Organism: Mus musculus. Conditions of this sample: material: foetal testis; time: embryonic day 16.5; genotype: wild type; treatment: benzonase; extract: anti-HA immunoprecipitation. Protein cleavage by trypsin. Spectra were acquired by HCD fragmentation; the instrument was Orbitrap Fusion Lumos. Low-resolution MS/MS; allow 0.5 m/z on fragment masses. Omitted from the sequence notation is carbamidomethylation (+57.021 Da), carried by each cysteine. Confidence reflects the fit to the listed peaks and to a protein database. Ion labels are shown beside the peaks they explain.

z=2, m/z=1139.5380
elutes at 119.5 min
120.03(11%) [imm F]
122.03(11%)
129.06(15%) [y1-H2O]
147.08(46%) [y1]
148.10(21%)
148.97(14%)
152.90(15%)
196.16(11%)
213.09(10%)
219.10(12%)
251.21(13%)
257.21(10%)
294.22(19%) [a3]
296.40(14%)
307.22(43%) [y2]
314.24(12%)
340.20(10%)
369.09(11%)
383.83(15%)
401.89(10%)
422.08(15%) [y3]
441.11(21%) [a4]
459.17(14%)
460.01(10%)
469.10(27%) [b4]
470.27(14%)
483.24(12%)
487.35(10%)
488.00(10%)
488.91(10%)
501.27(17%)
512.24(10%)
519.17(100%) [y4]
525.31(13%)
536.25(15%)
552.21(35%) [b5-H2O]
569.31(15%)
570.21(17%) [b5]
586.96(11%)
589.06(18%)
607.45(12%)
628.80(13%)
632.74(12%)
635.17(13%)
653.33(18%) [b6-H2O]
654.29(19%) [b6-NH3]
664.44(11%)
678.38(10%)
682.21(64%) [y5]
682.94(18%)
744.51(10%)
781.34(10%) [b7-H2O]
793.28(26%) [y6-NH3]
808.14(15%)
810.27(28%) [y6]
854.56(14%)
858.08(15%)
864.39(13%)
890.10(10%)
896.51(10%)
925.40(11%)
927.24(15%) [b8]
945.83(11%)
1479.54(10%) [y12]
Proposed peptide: [-17.0265]-QPIFTTQQEAELVQYPDCK 0.99
Mods: cyclisation to pyroglutamate on the N-terminus | Chemical formula: C101H152N24O34S | Calculated mass: 2277.0623 Da | Mass error: -0.4 ppm | Intensity explained: 49% | Cleavages seen: 10 of 18 | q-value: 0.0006 | Organism: Mus musculus | Residues whose order the peaks leave open: Q1-F4, T6-Q7, E9-V13